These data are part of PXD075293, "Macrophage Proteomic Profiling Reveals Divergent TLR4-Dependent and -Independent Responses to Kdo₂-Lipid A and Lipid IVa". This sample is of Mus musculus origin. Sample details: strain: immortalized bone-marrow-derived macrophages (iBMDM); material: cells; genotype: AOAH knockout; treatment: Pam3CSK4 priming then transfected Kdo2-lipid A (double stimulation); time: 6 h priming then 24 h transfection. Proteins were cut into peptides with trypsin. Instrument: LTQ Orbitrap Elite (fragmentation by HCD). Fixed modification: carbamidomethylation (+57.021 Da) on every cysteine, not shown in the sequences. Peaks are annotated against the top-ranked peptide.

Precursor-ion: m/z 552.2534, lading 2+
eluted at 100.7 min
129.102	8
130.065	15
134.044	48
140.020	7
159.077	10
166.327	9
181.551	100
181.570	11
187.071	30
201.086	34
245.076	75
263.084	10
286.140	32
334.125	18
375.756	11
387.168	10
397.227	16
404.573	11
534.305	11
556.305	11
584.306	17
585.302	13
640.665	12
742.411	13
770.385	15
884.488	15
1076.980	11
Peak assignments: 134.044 y1 +D, 263.084 y2 +E, 334.125 y3 +A, 187.071 b2 +DA, 286.140 b3 +V, 584.306 b6 +LNA, 770.385 b7 +W, 245.076 y2-H2O, 159.077 a2, 556.305 a6, 201.086 int. AE, 387.168 int. WAE
Best hit: DAVLNAWAED [firm, 99%]
Elemental formula: C48H70N12O18 | Theoretical neutral mass: 1102.4931 Da | Error: -0.8 ppm | Intensity explained: 54% | Bond coverage: 6 of 9 | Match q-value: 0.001 | Protein: Pyruvate kinase PKM (Pkm, P52480) | Specificity: one end was not made by the enzyme | Order not shown by the fragments: D1-A2, L4-A6